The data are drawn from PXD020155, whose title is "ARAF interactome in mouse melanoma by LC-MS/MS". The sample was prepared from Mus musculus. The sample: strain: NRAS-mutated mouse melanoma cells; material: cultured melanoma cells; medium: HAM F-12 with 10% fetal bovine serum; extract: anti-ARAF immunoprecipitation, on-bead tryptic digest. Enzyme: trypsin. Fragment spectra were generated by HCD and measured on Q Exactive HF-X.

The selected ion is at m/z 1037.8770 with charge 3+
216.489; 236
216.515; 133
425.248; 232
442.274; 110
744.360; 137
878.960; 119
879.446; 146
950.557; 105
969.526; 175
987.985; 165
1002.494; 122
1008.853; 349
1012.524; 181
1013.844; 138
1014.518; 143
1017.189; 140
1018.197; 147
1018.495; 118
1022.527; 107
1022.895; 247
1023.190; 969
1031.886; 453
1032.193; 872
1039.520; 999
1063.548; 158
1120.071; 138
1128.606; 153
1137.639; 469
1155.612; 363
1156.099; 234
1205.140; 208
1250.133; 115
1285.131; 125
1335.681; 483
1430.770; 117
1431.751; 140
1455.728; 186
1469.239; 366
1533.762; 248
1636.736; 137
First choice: unknown